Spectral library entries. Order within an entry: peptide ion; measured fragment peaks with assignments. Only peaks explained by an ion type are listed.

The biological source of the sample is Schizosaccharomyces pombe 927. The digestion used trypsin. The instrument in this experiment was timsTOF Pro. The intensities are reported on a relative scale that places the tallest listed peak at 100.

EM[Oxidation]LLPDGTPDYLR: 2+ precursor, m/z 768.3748
m/z 259.074 I 9 b2-H2O
m/z 277.084 I 12 b2
m/z 326.170 I 3 b3-CH4SO
m/z 362.174 I 1 a3
m/z 372.157 I 20 b3-H2O
m/z 376.150 I 1 int(PDY)
m/z 390.168 I 36 b3
m/z 402.203 I 3 y7-H2O++
m/z 439.254 I 2 b4-CH4SO
m/z 451.265 I 7 y3
m/z 475.257 I 7 a4
m/z 485.243 I 2 b4-H2O
m/z 503.250 I 8 b4
m/z 549.270 I 1 y4-NH3
m/z 646.322 I 3 y5-NH3
m/z 663.345 I 12 y5
m/z 764.393 I 2 y6
m/z 803.396 I 1 y7-H2O
m/z 821.416 I 15 y7
m/z 873.402 I 1 b8
m/z 936.447 I 5 y8
m/z 1015.484 I 2 y9-H2O
m/z 1016.477 I 3 y9-NH3
m/z 1033.495 I 100 y9
m/z 1146.582 I 11 y10
m/z 1259.660 I 2 y11
Match confidence: confident, 99%

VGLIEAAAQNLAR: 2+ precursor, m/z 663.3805
m/z 270.180 I 17 b3
m/z 355.270 I 3 a4
m/z 383.266 I 4 b4
m/z 473.284 I 5 y4
m/z 494.304 I 3 b5-H2O
m/z 601.348 I 8 y5
m/z 672.382 I 40 y6
m/z 743.412 I 38 y7
m/z 814.452 I 56 y8
m/z 943.495 I 100 y9
m/z 1056.588 I 9 y10
Match confidence: confident, 99%

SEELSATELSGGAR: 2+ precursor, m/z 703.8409
m/z 217.081 I 5 b2
m/z 346.129 I 28 b3
m/z 360.199 I 8 y4
m/z 429.217 I 6 y5-H2O
m/z 430.198 I 4 y5-NH3
m/z 431.213 I 9 a4
m/z 441.198 I 4 b4-H2O
m/z 447.235 I 20 y5
m/z 459.208 I 9 b4
m/z 518.244 I 3 a5
m/z 528.227 I 15 b5-H2O
m/z 546.242 I 12 b5
m/z 560.315 I 31 y6
m/z 587.298 I 4 y12-NH3++
m/z 599.258 I 3 b6-H2O
m/z 617.280 I 8 b6
m/z 660.335 I 3 y13++
m/z 689.359 I 34 y7
m/z 718.323 I 5 b7
m/z 790.404 I 89 y8
m/z 861.448 I 57 y9
m/z 930.474 I 3 y10-H2O
m/z 948.474 I 100 y10
m/z 1061.544 I 10 y11
m/z 1190.605 I 5 y12
Match confidence: confident, 99%

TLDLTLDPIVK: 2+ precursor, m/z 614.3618
m/z 215.140 I 10 b2
m/z 246.177 I 21 y2
m/z 330.162 I 32 b3
m/z 425.237 I 10 b4-H2O
m/z 439.290 I 16 y4-NH3
m/z 456.315 I 63 y4
m/z 526.288 I 9 b5-H2O
m/z 553.337 I 10 y5-H2O
m/z 571.335 I 19 y5
m/z 684.432 I 45 y6
m/z 785.477 I 100 y7
m/z 898.565 I 15 y8
m/z 995.581 I 16 y9-H2O
m/z 1013.589 I 43 y9
Match confidence: confident, 99%